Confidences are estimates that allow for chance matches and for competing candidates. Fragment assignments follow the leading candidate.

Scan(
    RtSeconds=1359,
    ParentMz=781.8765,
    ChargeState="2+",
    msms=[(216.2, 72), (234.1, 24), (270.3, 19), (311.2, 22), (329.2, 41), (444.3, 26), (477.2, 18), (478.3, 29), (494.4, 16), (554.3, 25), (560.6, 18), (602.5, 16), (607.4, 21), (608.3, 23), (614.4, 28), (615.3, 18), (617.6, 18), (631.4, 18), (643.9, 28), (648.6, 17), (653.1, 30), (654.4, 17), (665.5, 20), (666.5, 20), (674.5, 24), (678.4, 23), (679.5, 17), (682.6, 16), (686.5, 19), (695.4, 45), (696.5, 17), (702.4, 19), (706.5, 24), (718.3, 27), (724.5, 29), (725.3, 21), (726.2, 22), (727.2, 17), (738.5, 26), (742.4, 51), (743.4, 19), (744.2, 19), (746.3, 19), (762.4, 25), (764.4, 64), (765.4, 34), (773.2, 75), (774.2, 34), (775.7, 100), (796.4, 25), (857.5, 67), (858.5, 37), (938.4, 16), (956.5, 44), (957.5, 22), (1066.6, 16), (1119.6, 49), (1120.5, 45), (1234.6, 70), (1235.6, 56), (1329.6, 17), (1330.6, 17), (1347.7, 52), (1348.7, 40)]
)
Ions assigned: {"216.2": "b2", "234.1": "y2", "311.2": "b3-H2O", "329.2": "b3", "444.3": "b4", "477.2": "y4", "607.4": "b5", "614.4": "y5", "665.5": "b11++ or y11-H2O++", "674.5": "y11++", "678.4": "a6", "706.5": "b6", "738.5": "y12++", "742.4": "y6", "743.4": "y6 13C", "773.2": "prec-H2O++", "857.5": "y7", "858.5": "y7 13C", "938.4": "y8-H2O", "956.5": "y8", "957.5": "y8 13C", "1119.6": "y9", "1234.6": "y10", "1235.6": "y10 13C", "1329.6": "b11", "1330.6": "y11-NH3", "1347.7": "y11", "1348.7": "y11 13C"}
ID: SKIDYVN(+0.98)QHNESK, probability 55% or SKIDYVNQHN(+0.98)ESK, probability 35% or SKIDYVNQ(+0.98)HNESK, probability 10%
Observed mass: 1561.738 Da

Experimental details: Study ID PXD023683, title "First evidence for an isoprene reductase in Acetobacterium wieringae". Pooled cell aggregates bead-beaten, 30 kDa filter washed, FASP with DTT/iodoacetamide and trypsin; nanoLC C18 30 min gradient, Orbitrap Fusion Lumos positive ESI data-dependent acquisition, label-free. Protease used: trypsin. Recorded with HCD fragmentation (instrument: Orbitrap Fusion Lumos). Fragment m/z values are accurate only to about 0.5.